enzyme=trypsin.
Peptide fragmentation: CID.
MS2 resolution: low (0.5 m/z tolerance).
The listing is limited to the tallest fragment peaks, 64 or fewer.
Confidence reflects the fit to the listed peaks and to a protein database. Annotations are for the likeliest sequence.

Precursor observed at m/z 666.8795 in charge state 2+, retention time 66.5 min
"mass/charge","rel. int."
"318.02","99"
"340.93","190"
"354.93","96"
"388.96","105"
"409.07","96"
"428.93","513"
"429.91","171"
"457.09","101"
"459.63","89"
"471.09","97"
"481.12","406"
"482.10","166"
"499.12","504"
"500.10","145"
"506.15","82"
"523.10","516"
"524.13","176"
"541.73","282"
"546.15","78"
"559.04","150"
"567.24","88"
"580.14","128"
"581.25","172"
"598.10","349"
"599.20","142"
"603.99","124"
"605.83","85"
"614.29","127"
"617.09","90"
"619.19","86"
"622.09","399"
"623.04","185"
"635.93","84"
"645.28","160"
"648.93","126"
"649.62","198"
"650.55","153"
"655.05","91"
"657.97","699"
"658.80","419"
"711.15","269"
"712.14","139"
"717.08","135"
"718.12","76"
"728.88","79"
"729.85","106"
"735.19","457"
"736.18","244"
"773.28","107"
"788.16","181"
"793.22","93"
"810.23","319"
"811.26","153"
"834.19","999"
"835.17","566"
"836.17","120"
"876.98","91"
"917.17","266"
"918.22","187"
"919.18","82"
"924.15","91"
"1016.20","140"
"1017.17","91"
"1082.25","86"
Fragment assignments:
409.07  y3 +DFK
523.10  y4 +N
622.09  y5 +V
735.19  y6 +L
834.19  y7 +V
499.12  b5
598.10  b6 +V
711.15  b7 +L
810.23  b8 +V
924.15  b9 +N
481.12  b5-H2O
580.14  b6-H2O
793.22  b8-NH3
471.09  a5
657.97  p-H2O(2+)
500.10  b5 iso1
524.13  y4 iso1
599.20  b6 iso1
623.04  y5 iso1
712.14  b7 iso1
736.18  y6 iso1
811.26  b8 iso1
835.17  y7 iso1
Proposed peptide: GINTLVLVNDFK (90%)
Modifications: none; Elemental formula: C61H101N15O18; Bonds covered: 5 of 11; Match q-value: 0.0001; Observed mass: 1331.744 Da